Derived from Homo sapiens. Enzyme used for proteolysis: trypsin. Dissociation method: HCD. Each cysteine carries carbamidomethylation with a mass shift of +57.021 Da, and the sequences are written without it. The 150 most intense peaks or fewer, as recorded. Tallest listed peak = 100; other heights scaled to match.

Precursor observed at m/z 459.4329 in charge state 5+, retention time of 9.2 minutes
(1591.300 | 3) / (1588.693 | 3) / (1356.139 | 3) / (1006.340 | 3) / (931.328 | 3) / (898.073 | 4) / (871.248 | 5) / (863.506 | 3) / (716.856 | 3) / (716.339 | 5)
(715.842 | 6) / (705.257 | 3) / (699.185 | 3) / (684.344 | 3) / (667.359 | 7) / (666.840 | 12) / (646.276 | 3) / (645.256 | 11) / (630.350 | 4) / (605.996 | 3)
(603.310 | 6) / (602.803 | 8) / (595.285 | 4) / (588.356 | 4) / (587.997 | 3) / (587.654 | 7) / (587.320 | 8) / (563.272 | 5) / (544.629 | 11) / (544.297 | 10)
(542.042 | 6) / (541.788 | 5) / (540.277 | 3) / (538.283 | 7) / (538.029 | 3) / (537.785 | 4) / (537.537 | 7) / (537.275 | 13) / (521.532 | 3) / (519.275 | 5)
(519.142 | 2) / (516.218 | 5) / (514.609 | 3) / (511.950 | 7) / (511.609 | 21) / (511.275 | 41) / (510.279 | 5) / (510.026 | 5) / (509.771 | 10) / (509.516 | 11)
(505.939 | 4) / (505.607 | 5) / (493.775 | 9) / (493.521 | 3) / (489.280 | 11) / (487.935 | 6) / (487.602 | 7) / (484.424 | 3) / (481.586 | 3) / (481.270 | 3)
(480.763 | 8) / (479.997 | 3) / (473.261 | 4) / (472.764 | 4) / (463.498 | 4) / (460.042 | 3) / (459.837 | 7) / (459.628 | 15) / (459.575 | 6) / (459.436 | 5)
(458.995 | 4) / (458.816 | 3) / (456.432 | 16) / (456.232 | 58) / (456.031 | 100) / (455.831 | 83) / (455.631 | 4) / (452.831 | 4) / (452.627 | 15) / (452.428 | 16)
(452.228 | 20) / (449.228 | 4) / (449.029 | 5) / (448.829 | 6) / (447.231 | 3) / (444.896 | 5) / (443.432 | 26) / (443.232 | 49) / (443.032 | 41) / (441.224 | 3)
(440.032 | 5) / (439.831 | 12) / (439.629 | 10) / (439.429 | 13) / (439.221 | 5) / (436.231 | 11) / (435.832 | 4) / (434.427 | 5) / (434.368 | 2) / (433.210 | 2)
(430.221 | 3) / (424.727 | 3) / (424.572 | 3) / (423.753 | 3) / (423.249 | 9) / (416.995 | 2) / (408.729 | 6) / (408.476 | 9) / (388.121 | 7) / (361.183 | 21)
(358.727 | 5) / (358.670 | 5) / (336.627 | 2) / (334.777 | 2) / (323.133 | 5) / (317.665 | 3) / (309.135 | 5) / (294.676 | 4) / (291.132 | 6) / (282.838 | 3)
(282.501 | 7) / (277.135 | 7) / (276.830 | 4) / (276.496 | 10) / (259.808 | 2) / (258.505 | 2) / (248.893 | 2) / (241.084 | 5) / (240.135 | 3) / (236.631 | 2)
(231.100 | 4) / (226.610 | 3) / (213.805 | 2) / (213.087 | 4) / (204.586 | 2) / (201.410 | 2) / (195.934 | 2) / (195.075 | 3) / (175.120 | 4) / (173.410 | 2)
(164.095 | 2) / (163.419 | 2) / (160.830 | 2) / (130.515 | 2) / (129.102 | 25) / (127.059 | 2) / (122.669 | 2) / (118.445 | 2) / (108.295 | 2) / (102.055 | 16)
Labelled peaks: 175.120: y1, 361.183: y3, 489.280: y4, 588.356: y5, 294.676: y5++, 358.727: y6++, 423.249: y7++, 282.501: y7+++, 480.763: y8++, 602.803: y10++, 666.840: y11++, 444.896: y11+++, 487.602: y12+++, 511.275: y13+++, 544.297: y14+++, 587.320: y15+++, 236.631: y4-NH3++, 241.084: b2-H2O, 388.121: b3-H2O, 516.218: b4-H2O, 645.256: b5-H2O, 323.133: b5-H2O++, 715.842: b12-H2O++, 102.055: a1, 231.100: a2, 455.831: precursor-H2O^5, 456.031: precursor-NH3^5, 459.436: precursor^5, 282.838: y7+++ M+1, 423.753: y7++ M+1, 456.232: precursor-NH3^5 M+1, 456.432: precursor-NH3^5 M+2, 487.935: y12+++ M+1, 511.609: y13+++ M+1, 544.629: y14+++ M+1, 587.654: y15+++ M+1, 603.310: y10++ M+1, 716.339: b12-H2O++ M+1
Peptide candidates: {"EEM(ox)KEVAKKEDDEKVKGER": "near certain"}
Mods: oxidation on M3
Molecular formula: C94H161N27O37S
Mass error: +0.6 ppm
Matched intensity: 46%
Cleavages seen: 13 of 18
Protein: Leiomodin-1 (LMOD1, P29536)
Protein positions: 209-227
Observed mass: 2292.128 Da